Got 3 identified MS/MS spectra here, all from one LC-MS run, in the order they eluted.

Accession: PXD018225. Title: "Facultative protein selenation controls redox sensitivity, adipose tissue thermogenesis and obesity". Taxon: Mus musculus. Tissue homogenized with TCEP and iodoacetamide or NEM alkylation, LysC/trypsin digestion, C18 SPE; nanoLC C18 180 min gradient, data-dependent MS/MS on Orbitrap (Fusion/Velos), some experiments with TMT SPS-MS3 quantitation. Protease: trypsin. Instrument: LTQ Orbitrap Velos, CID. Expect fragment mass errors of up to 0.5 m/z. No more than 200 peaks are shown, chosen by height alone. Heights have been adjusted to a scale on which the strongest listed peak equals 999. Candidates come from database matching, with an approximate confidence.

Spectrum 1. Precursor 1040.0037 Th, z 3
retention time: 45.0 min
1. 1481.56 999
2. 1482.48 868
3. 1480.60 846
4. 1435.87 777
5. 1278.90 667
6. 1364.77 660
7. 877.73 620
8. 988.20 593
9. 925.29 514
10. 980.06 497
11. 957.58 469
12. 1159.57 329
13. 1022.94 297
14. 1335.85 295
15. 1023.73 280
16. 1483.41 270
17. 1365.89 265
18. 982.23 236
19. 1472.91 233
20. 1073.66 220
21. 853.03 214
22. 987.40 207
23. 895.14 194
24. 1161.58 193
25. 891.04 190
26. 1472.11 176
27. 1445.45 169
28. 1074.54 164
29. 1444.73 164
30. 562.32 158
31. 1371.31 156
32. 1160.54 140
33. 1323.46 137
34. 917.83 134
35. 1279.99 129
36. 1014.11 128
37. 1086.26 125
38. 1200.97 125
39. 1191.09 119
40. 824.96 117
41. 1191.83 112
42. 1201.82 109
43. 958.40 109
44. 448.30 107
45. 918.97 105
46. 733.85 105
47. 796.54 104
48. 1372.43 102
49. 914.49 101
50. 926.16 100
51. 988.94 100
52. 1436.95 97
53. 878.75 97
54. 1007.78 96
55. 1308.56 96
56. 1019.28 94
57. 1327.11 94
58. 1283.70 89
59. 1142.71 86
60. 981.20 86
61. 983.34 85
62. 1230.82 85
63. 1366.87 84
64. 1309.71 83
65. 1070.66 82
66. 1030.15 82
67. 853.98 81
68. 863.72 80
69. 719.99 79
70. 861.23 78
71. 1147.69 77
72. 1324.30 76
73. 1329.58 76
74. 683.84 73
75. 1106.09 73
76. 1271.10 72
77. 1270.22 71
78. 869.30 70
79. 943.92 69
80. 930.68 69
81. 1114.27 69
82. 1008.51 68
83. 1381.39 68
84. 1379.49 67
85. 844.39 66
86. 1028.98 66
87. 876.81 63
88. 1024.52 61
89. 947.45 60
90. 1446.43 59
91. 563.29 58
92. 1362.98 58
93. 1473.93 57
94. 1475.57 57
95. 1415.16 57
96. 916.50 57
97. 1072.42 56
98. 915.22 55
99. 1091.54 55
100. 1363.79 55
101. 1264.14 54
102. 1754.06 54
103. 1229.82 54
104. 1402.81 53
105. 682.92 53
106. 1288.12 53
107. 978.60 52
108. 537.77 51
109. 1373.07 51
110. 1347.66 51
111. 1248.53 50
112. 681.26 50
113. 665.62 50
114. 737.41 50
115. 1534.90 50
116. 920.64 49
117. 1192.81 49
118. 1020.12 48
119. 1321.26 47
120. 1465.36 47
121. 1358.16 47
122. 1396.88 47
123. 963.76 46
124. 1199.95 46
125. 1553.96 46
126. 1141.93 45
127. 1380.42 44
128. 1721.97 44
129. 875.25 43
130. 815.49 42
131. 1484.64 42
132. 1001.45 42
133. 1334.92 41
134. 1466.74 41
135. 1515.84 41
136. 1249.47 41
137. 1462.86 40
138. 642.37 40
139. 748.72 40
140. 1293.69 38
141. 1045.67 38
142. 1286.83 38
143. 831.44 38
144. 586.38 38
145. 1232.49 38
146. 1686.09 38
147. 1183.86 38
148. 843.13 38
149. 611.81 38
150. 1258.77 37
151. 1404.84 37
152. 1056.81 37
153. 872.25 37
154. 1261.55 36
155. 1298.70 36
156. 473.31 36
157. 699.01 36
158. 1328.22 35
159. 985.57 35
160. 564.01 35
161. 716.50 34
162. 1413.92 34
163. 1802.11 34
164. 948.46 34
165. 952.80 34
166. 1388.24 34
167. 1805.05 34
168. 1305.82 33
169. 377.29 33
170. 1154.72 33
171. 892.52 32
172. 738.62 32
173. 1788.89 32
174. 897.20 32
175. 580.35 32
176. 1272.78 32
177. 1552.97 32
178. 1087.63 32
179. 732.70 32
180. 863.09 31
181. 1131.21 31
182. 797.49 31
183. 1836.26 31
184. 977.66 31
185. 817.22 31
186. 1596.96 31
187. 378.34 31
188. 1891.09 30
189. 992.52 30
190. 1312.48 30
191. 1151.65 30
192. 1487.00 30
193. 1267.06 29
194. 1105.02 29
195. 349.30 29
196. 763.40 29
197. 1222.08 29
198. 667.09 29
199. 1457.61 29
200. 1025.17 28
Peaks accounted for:
y4	473.31
y5 +I	586.38
y7 +PL	796.54
y10 +PNK[+229.1629]	1364.77
y17²⁺	1278.90
y18²⁺ +N	1335.85
y18³⁺	891.04
b1 +[+229.1629]-F	377.29
b2 +A	448.30
b3 +N	562.32
b5 +PG	716.50
b6 +K[+229.1629]	1073.66
b8 +PI	1283.70
b9 +L	1396.88
b10 +K[+229.1629]	1754.06
b10²⁺	877.73
b13²⁺ +PNK[+229.1629]	1161.58
b16²⁺ +PLI	1323.46
b19²⁺ +LAN	1472.91
b19³⁺	982.23
a7	1142.71
b3+i	563.29
y7+i	797.49
b6+i	1074.54
y10+i	1365.89
Likeliest peptide: [+229.1629]-FANPGK[+229.1629]PILK[+229.1629]PNK[+229.1629]PLILANR (99%)
Calculated mass: 3116.9726 Da
Matched intensity: 22%
Precursor neutral mass: 3116.989 Da

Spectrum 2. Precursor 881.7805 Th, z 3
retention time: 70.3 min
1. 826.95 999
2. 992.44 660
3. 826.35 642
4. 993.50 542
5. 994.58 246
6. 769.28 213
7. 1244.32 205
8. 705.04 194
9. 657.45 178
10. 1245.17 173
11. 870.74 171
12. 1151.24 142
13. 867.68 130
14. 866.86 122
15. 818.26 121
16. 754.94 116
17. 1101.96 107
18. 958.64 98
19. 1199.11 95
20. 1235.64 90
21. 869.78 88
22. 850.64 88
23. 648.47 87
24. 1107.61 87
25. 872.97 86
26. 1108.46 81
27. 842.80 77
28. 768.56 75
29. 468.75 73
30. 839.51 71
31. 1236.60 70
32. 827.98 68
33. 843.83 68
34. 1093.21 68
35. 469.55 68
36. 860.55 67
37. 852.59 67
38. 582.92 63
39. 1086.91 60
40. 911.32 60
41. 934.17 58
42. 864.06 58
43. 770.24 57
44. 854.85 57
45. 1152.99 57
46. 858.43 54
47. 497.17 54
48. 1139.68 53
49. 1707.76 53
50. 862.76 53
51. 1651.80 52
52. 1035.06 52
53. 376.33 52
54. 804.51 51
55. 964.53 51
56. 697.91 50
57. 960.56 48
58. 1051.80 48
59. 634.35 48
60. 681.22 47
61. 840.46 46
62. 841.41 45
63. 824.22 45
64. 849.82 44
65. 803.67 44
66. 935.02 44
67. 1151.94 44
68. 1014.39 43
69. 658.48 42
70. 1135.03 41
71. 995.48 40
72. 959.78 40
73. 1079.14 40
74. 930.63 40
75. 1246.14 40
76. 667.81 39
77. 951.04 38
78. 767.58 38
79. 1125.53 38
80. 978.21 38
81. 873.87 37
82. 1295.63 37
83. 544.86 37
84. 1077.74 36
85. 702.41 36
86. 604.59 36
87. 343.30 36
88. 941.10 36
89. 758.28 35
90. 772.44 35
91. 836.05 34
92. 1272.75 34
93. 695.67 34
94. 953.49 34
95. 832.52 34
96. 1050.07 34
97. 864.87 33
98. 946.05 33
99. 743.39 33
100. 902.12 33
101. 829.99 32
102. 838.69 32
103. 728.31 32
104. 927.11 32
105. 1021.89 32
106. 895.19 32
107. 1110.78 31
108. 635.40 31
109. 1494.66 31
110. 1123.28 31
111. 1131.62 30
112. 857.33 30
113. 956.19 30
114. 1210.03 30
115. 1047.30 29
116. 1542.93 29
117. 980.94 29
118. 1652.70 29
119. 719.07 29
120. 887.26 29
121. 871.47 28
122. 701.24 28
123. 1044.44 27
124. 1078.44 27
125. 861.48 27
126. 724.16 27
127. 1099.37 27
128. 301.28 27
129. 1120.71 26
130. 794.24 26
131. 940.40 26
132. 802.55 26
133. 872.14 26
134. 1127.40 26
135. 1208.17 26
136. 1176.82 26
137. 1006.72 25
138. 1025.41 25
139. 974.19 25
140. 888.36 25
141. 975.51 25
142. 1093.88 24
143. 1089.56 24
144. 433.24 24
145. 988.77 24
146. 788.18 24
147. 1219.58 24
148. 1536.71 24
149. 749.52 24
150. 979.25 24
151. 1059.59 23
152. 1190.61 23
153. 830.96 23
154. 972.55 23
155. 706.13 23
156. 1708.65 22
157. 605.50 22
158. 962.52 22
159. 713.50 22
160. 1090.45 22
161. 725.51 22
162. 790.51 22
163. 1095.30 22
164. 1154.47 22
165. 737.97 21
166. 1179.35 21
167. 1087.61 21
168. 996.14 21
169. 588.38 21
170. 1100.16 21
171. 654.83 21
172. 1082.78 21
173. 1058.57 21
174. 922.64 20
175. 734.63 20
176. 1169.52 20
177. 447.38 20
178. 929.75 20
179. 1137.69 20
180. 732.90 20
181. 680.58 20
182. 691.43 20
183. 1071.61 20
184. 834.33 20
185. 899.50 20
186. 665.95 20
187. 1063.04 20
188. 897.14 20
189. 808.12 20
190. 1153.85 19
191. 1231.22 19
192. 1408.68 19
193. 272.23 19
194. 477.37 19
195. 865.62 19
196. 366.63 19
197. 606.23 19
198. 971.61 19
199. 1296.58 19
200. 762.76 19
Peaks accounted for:
y2 +PR	272.23
y3 +A	343.30
y9	992.44
y10 +D	1107.61
y11 +Q	1235.64
y14 +C[+125.0477]ML	1707.76
b6	1295.63
b6²⁺	648.47
b7²⁺ +L	705.04
b8²⁺ +Q	769.28
b9 +D	1651.80
b9²⁺	826.35
b15²⁺	1151.24
y11+i	1236.60
b6+i	1296.58
b9+i	1652.70
y14+i	1708.65
Likeliest peptide: [+229.1629]-K[+229.1629]AYDC[+125.0477]MLQDPGSFNFAPR (99%)
Calculated mass: 2642.3027 Da
Matched intensity: 21%
Precursor neutral mass: 2642.320 Da

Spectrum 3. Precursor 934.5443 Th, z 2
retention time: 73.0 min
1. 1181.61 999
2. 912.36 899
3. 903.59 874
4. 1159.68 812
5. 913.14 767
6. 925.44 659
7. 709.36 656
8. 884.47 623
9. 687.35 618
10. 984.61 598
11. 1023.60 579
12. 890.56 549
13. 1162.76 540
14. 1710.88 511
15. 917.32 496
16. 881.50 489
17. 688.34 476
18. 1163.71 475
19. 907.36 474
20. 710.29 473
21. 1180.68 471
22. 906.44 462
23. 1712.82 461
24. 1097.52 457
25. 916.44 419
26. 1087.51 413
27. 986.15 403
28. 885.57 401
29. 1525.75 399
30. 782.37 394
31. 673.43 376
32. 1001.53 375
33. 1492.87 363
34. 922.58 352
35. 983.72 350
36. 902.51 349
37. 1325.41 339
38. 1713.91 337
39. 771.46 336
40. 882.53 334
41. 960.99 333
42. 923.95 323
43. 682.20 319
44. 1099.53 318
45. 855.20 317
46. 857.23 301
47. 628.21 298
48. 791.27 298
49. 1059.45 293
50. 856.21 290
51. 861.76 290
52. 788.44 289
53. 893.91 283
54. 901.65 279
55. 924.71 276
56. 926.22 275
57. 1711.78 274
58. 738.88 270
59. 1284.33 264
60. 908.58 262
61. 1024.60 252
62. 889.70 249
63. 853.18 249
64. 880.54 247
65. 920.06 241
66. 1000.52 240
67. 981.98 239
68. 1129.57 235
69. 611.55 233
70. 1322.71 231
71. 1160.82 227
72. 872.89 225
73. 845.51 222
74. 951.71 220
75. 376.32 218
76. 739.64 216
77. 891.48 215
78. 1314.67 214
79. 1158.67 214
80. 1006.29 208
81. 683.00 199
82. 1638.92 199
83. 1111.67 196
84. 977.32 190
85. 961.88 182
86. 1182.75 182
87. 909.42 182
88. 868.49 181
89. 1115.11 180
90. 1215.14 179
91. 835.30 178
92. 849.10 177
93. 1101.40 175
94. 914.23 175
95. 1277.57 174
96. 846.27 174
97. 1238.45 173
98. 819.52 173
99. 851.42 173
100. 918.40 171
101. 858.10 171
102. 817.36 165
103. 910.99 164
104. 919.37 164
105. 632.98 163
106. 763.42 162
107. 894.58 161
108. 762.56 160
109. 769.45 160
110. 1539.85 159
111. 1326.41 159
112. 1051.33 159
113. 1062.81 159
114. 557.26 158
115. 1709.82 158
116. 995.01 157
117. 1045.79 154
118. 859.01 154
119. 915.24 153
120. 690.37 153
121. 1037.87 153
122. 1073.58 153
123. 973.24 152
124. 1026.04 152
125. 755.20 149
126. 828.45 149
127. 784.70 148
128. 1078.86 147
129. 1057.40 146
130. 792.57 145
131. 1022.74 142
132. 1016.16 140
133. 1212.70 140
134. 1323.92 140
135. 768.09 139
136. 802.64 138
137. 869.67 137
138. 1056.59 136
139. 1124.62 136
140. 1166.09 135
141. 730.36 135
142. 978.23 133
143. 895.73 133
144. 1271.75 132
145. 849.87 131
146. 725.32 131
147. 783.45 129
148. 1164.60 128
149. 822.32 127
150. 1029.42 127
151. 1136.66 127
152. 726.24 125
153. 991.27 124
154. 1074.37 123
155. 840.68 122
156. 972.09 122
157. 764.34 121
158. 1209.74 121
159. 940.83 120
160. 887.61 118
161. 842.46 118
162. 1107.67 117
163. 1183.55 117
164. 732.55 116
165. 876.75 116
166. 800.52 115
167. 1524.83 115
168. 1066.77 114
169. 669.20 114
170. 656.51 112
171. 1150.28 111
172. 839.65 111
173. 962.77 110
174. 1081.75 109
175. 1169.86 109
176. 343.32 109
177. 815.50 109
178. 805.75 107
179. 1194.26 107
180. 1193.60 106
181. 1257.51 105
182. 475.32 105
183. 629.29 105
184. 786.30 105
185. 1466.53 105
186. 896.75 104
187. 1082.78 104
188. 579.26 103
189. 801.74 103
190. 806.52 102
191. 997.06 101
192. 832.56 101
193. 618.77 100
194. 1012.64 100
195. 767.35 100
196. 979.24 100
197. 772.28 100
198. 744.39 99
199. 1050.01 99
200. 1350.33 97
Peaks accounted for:
y1 +K[+229.1629]	376.32
y2 +V	475.32
y5 +PQA	771.46
y6 +N	885.57
y7 +V	984.61
y8 +D	1099.53
y9 +L	1212.70
y11 +C[+125.0477]V	1539.85
b2 +[+229.1629]-VC[+125.0477]	557.26
b4 +VL	769.45
b5 +D	884.47
b6 +V	983.72
b7 +N	1097.52
b9 +PQ	1322.71
b11 +AV	1492.87
precursor-H2O²⁺	925.44
y5+i	772.28
Likeliest peptide: [+229.1629]-VC[+125.0477]VLDVNPQAVK[+229.1629] (90%)
Calculated mass: 1867.0643 Da
Matched intensity: 11%
Precursor neutral mass: 1867.074 Da